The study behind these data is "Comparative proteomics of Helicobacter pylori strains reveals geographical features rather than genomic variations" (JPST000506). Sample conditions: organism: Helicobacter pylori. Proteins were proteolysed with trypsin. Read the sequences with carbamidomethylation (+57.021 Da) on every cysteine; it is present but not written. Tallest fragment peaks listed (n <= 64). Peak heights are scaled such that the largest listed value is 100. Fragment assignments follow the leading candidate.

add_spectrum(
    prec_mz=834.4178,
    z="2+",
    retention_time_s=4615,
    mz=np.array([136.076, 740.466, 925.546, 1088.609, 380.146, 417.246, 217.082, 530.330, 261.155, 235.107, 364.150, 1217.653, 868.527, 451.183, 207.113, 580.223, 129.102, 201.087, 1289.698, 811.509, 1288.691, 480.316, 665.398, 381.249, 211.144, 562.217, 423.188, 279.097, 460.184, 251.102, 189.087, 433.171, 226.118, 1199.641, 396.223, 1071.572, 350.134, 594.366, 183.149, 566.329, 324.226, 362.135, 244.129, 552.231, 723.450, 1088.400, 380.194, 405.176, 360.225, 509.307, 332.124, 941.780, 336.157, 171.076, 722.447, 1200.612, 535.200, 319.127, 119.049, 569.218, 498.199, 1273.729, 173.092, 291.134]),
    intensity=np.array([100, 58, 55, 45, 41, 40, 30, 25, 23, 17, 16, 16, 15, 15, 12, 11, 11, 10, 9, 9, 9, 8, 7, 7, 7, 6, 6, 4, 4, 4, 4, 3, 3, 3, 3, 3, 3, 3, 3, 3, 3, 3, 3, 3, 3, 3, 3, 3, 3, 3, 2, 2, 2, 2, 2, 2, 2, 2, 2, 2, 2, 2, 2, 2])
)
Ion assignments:
261.155,y2
360.225,y3
417.246,y4
530.330,y5
740.466,y7
811.509,y8
868.527,y9
925.546,y10
1088.609,y11
1217.653,y12
1288.691,y13
217.082,b2
380.146,b3
451.183,b4
580.223,b5
129.102,y1-H2O
244.129,y2-NH3
1199.641,y12-H2O
362.135,b3-H2O
433.171,b4-H2O
562.217,b5-H2O
189.087,a2
423.188,a4
552.231,a5
173.092,internal-AE-CO
183.149,internal-PL-CO
201.087,internal-AE
207.113,internal-YA-CO
211.144,internal-PL
226.118,internal-GAP
235.107,internal-YA
251.102,internal-DY-CO
279.097,internal-DY
324.226,internal-PLL
350.134,internal-DYA
364.150,internal-YAE
381.249,internal-PLLG
480.316,internal-PLLGV
594.366,internal-PLLGVN
136.076,imm Y
1289.698,y13 iso1
Best hit: TDYAEYGGAPLLGVNK
Confidence: 99%
Theoretical neutral mass: 1666.8203 Da
Precursor mass error: +0.5 ppm
Explained intensity: 91%
Bonds covered: 12 of 15
Source protein: Phosphate acyltransferase (plsX, O24993)
Species: Helicobacter pylori
Measured neutral mass: 1666.821 Da